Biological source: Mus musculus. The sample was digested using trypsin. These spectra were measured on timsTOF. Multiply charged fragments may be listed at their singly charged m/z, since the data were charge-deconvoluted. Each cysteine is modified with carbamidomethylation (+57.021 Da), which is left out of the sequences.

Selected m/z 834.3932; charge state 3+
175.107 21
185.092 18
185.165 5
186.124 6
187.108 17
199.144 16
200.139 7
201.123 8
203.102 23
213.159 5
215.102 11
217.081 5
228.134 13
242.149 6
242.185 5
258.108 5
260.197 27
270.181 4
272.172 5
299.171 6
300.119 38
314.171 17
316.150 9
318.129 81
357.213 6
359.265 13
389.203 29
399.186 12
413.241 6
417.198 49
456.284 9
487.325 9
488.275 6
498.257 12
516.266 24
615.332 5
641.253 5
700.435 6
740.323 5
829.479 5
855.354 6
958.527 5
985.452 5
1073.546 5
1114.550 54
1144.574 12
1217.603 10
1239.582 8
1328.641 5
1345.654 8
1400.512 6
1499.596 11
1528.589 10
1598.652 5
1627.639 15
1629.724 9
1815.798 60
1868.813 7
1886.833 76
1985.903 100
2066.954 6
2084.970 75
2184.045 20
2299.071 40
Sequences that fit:
1. TTDVVVAGEFDQGSDEENVQVLK, carrying a sodium ion in place of a proton (+21.982 Da) at an undetermined site - 90%
Precursor neutral mass: 2500.158 Da
Peak assignments:
175.107 → a2
185.092 → b2-H2O
185.165 → int VL-CO
187.108 → int DV-CO
199.144 → int VV
200.139 → int VQ-CO
203.102 → b2
213.159 → int VL
215.102 → int DV
217.081 → int TD
228.134 → int VQ
242.185 → y2-H2O
260.197 → y2
270.181 → int VVA
300.119 → b3-H2O
314.171 → int DVV
316.150 → int TDV
318.129 → b3
359.265 → y3
389.203 → a4
399.186 → b4-H2O
413.241 → int DVVV
417.198 → b4
487.325 → y4
488.275 → a5
498.257 → b5-H2O
516.266 → b5
615.332 → b6
700.435 → y6
829.479 → y7
958.527 → y8
1073.546 → y9
1217.603 → y11
1328.641 → y12-NH3
1345.654 → y12
1815.798 → y16
1868.813 → y17-H2O
1886.833 → y17
1985.903 → y18
2066.954 → y19-H2O
2084.970 → y19
2184.045 → y20
2299.071 → y21